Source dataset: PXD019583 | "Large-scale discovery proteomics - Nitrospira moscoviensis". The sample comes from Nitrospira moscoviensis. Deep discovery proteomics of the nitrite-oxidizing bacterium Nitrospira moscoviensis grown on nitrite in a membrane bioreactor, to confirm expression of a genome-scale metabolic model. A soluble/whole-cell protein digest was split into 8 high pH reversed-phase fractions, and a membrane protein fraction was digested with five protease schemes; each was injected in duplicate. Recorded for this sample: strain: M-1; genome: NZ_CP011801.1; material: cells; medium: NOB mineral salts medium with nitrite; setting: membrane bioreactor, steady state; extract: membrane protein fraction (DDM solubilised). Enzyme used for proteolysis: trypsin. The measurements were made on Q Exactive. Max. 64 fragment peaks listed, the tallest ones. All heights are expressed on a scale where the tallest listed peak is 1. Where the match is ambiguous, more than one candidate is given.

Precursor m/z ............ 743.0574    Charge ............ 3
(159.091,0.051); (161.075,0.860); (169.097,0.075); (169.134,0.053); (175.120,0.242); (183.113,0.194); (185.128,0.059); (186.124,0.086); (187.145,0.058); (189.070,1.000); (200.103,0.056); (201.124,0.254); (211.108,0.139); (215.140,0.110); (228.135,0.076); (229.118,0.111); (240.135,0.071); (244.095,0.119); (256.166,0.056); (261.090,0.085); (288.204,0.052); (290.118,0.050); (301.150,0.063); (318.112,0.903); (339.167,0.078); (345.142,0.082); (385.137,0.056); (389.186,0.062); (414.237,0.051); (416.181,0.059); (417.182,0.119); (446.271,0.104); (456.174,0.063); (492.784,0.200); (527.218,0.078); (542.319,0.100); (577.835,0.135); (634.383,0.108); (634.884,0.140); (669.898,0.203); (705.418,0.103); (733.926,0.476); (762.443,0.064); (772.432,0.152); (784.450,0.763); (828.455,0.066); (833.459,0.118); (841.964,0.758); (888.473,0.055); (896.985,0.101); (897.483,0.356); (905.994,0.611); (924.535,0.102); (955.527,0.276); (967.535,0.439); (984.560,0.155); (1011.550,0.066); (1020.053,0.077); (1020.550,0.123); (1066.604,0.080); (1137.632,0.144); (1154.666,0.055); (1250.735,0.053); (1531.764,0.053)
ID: GMEVQDTGAAIAVPVGRETLGR 0.99
PTMs: none | Elemental formula: C93H159N29O32S | Calculated mass: 2226.1427 Da | Precursor error: +3.5 ppm | Matched intensity: 87% | Protein: ATP synthase subunit beta (atpD, A0A0K2G7Z8) | Taxon: Nitrospira moscoviensis | Observed mass: 2226.150 Da | Residues whose order the peaks leave open: G1-M2, P14-E18, T19-G21
Peak identities: b2 = 189.070 | b3 = 318.112 | a2 = 161.075 | y16 2+ = 784.450 | y17 2+ = 841.964 | y18 2+ = 905.994 | y15 2+ = 733.926 | y9-NH3 = 967.535 | y18-NH3 2+ = 897.483 | y19 2+ = 955.527 | internal EV-CO = 201.124 | y1 = 175.120 | y13 2+ = 669.898 | y9 2+ = 492.784 | y9 = 984.560 | y11-NH3 = 1137.632 | y12 2+ isotope = 634.884 | internal EV-H2O = 211.108 | y11 2+ = 577.835 | y20 2+ isotope = 1020.550 | b4 = 417.182 | internal QD = 244.095 | y17-NH3 2+ = 833.459 | internal EV = 229.118 | internal TL = 215.140 | y12 2+ = 634.383 | y4 = 446.271 | y14 2+ = 705.418 | y18-H2O 2+ = 896.985 | y10 2+ = 542.319 | internal ME = 261.090 | internal QDT = 345.142 | y10-NH3 = 1066.604 | y20 2+ = 1020.053 | internal VQ = 228.135 | internal TGAA = 301.150 | a4 = 389.186 | internal AI = 185.128 | internal TL-CO = 187.145 | internal GAA = 200.103 | internal AAI = 256.166 | y11 = 1154.666 | y12-NH3 = 1250.735 | a3 = 290.118